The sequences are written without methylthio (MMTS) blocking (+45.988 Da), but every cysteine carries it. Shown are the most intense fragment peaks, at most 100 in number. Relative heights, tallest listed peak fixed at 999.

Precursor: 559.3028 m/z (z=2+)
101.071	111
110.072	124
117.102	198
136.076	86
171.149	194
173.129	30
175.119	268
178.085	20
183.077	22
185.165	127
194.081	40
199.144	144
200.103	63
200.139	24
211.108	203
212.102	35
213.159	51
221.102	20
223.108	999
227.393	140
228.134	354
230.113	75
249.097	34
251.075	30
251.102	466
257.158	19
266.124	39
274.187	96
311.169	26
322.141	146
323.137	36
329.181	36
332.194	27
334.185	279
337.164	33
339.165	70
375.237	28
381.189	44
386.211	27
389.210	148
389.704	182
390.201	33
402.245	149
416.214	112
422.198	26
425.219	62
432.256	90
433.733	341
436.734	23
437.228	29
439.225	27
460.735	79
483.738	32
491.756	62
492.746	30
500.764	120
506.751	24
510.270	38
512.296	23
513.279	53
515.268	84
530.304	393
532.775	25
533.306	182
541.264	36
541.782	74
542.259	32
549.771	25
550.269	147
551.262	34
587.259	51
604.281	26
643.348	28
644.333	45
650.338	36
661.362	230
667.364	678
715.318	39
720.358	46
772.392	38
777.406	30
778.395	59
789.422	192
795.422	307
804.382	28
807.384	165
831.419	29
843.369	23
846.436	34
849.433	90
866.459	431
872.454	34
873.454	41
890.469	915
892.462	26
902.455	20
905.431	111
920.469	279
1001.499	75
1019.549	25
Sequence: VQTQQTGTVR (firm, 99%)
Monoisotopic mass: 1116.5887 Da | Error: +2.1 ppm | Bonds covered: 8 of 9 | Observed mass: 1116.591 Da | Order taken from the database: V1-Q2
Fragment matches:
imm Q: 101.071
y1+: 175.119
a2+: 200.139
b2-NH3+: 211.108
b2+: 228.134
y2-NH3+: 257.158
y2+: 274.187
b3-H2O+: 311.169
b3+: 329.181
y3+: 375.237
y7-H2O++: 386.211
y4+: 432.256
y8-H2O++: 436.734
y8-NH3++: 437.228
b4-H2O+: 439.225
y9-H2O++: 500.764
y5+: 533.306
y6-H2O+: 643.348
y6-NH3+: 644.333
y6+: 661.362
y7-NH3+: 772.392
y7+: 789.422
y8-H2O+: 872.454
y8+: 890.469
y9-NH3+: 1001.499

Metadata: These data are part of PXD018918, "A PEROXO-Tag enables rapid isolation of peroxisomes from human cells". The material is from Homo sapiens. Recorded for this sample: strain: HEK293T; material: whole-cell lysate; extract: none (whole-cell digest); pool: Control-PEROXO and HA-PEROXO cells combined, high pH fractionated. Proteins were digested with trypsin. Spectrometer: Q Exactive HF-X.